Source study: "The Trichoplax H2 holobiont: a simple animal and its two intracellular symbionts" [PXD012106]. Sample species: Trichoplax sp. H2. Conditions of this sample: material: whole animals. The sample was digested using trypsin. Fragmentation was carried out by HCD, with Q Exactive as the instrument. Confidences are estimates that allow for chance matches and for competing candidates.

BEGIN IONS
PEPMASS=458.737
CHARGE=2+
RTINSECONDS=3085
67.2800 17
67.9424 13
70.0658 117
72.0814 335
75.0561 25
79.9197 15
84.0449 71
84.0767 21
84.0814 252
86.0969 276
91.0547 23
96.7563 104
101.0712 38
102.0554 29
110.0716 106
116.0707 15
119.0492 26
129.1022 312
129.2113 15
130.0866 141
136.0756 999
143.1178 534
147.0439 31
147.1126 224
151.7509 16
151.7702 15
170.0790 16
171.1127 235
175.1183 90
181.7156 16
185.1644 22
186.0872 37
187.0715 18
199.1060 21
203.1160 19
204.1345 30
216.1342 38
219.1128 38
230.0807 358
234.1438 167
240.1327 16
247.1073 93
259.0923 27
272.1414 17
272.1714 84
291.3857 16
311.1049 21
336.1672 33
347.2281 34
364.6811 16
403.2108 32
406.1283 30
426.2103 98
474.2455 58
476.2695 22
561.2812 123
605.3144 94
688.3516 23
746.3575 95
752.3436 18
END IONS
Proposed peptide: AVGQSAMPR
Reliability: high, 99%
Elemental formula: C37H65N13O12S; Monoisotopic mass: 915.4596 Da; Backbone bonds with an ion: 6 of 8; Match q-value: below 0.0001; Measured neutral mass: 915.459 Da; Order taken from the database: A1-V2, G3-Q4
Fragment annotation:
143.12	a2
72.08	V immonium
171.11	b2
561.28	y5
70.07	P immonium
746.36	y7
175.12	y1
272.17	y2
84.04	Q-NH3 immonium
474.25	y4
101.07	Q immonium
336.17	y6-H2O++
403.21	y3
272.14	y5-H2O++
364.68	y7-H2O++
Another precursor seems to contribute: YM[Oxidation]EEISK [z=2] - y1 147.11, y2 234.14, b2 311.10, y3 347.23, y4 476.27, y5 605.31, y6 752.34